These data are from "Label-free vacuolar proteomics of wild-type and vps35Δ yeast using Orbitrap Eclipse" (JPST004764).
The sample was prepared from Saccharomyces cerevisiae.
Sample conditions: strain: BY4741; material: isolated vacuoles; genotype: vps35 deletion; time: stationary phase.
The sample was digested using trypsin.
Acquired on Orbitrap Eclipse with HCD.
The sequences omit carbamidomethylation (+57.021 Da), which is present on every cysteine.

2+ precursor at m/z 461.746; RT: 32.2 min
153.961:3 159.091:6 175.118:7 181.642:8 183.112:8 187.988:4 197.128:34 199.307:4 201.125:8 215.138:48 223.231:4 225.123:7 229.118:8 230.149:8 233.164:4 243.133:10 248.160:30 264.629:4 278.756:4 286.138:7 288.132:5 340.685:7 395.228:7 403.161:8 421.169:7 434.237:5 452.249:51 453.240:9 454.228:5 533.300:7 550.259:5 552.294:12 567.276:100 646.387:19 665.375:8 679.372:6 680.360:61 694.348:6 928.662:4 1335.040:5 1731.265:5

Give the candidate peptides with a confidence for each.
ELIDGFTK
How sure: 99%

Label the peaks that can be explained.
- 201.125: internal-ID-CO
- 215.138: a2
- 225.123: b2-H2O
- 229.118: internal-ID
- 230.149: y2-H2O
- 243.133: b2
- 248.160: y2
- 286.138: internal-IDG
- 340.685: y6^2
- 395.228: y3
- 421.169: internal-DGFT
- 434.237: y4-H2O
- 452.249: y4
- 567.276: y5
- 680.360: y6

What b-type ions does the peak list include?
b2.

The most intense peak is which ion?
mz=567.276; ion=y5; description=the last 5 residues (DGFTK), charge 1+